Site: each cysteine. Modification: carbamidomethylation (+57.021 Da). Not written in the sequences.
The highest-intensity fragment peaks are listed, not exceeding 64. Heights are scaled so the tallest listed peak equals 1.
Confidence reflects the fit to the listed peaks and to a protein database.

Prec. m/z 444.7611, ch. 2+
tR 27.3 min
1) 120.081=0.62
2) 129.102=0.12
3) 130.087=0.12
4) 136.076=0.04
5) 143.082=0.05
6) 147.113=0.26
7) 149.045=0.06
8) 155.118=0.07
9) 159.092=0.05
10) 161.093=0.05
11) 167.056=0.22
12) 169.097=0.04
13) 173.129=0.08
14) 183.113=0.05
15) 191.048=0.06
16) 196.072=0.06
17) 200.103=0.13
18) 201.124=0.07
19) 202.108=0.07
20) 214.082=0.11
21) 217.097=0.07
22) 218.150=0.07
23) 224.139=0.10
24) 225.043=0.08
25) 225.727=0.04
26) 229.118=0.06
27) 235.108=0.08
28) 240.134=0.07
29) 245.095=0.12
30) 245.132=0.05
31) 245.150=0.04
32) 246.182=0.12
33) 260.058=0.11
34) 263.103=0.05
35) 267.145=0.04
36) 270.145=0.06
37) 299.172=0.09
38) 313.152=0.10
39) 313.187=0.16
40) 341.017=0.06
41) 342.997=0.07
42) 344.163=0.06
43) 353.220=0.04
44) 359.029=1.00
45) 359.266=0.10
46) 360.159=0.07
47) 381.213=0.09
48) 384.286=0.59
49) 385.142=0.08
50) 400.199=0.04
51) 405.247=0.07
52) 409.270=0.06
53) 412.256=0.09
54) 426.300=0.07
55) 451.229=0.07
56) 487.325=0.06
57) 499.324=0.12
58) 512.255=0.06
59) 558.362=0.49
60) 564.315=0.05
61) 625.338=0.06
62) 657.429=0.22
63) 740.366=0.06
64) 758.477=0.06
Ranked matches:
1. (+43.01)-STVAQLVK [0.85]
2. something else [0.15]
PTMs: carbamylation on the N-terminus
Theoretical neutral mass: 887.5076 Da
Explained intensity: 28%
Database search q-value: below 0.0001
Protein: ATP synthase F(1) complex subunit alpha, mitochondrial (Atp5f1a, Q03265)
Protein positions: 254-261
Taxon: Mus musculus
Measured neutral mass: 887.508 Da
Order not shown by the fragments: none
Ion assignments:
147.113: y1
246.182: y2
359.266: y3
487.325: y4
558.362: y5
657.429: y6
758.477: y7
129.102: y1-H2O
130.087: y1-NH3
214.082: b2-H2O
313.152: b3-H2O
299.172: VAQ internal
313.187: AQL internal
412.256: VAQL internal

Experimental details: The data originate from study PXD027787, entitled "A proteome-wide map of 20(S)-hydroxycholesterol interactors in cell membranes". Sample organism: Mus musculus. Experimental condition: strain: NIH3T3; material: cell lysate; extract: biotinylated 20(S)-hydroxycholesterol probe pulldown. Cleavage enzyme: trypsin. Fragmentation | HCD.